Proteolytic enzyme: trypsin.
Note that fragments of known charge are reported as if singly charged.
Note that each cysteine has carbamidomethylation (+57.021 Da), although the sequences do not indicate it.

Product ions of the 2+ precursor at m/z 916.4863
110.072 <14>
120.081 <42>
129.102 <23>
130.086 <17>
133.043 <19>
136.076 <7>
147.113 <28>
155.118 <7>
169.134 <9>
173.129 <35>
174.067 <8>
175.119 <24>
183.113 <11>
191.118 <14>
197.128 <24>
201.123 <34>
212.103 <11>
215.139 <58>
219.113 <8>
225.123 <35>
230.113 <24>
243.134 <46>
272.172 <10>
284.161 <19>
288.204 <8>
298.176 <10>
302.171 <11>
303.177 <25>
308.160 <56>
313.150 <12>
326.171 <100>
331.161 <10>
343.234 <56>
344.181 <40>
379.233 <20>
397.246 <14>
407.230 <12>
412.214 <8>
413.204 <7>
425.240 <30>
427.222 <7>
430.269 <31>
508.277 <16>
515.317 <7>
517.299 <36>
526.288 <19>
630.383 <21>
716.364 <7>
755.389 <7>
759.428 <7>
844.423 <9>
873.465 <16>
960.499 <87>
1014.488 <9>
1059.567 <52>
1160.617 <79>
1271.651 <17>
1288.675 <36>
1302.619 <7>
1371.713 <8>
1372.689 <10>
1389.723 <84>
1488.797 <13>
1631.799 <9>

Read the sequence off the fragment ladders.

The precursor is at m/z 916.4863, its charge is 2+, and its neutral mass is 1830.958 Da.

y ladder, starting at 19.018 for water plus a proton, read from the C-terminus:
y1 147.113: +128.095 = K
y3 343.234: +196.121 = perhaps P + V (order unknown)
y4 430.269: +87.035 = S
y5 517.299: +87.030 = S
y6 630.383: +113.084 = L/I
y7 759.428: +129.045 = E
y8 873.465: +114.037 = N
y9 960.499: +87.034 = S
y10 1059.567: +99.068 = V
y11 1160.617: +101.050 = T
y12 1288.675: +128.058 = Q
y13 1389.723: +101.048 = T
y14 1488.797: +99.074 = V
Gap from the last y ion to MH+: 343.17 = a gap that this step does not resolve

b ladder, starting at 1.007 for a proton, read from the N-terminus:
b2 243.134: +242.127 = perhaps E + L/I, or K + N (order unknown)
b3 344.181: +101.047 = T

Sequence with mass gaps: (242.127 Da)TVTQTVSNELSS(196.121 Da)K. Leu and Ile weigh the same, so both are written L.

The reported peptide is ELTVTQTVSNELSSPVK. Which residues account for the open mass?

- EL: calculated 242.127, observed 242.127
- PV: calculated 196.121, observed 196.121
Calculated mass 1830.957 Da; observed 1830.958 Da.

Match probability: 0.99
Matched peaks: y1+ (147.11) | y3+ (343.23) | y4+ (430.27) | y5+ (517.30) | y6+ (630.38) | y7+ (759.43) | y8+ (873.47) | y9+ (960.50) | y10+ (1059.57) | y11+ (1160.62) | y12+ (1288.68) | y13+ (1389.72) | y14+ (1488.80) | b2+ (243.13) | b3+ (344.18) | y1-H2O+ (129.10) | y1-NH3+ (130.09) | y12-NH3+ (1271.65) | y13-H2O+ (1371.71) | y13-NH3+ (1372.69) | b2-H2O+ (225.12) | b3-H2O+ (326.17) | b4-H2O+ (425.24) | b5-H2O+ (526.29) | b7-H2O+ (755.39) | a2+ (215.14) | int(PV-CO) (169.13) | int(TV-CO) (173.13) | int(TV-H2O) (183.11) | int(PV) (197.13) | int(TV) (201.12) | int(TQ-H2O) (212.10) | int(TQ) (230.11) | int(SPV) (284.16) | int(TVT) (302.17) | int(TQT-H2O) (313.15) | int(TQT) (331.16)